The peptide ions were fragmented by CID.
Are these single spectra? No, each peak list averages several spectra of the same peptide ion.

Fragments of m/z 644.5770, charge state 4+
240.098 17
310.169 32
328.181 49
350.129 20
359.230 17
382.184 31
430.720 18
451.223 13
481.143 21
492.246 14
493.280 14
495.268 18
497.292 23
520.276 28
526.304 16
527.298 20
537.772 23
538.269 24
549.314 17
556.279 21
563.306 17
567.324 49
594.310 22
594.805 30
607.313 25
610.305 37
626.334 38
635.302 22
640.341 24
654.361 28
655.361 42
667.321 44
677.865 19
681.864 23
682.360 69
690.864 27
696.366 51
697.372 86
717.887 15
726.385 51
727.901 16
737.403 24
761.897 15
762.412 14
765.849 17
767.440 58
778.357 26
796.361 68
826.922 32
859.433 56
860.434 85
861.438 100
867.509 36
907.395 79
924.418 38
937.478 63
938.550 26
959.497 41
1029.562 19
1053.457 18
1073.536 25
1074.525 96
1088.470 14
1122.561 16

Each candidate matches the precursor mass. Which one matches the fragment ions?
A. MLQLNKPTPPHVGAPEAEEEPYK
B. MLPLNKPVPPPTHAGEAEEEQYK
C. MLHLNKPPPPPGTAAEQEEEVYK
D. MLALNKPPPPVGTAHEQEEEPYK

C - MLHLNKPPPPPGTAAEQEEEVYK.

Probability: 99%
Assignments:
ion	m/z
y2	310.169
b3	382.184
int HLNK	493.280
b4	495.268
y4-H2O	520.276
b10++	563.306
b12++	640.341
y5	667.321
b13-H2O++	681.864
b13-NH3++	682.360
b13++	690.864
b14++	726.385
b6	737.403
b15++	761.897
y14-NH3++	765.849
y6-H2O	778.357
y6	796.361
y7-NH3	907.395
y7	924.418
y8	1053.457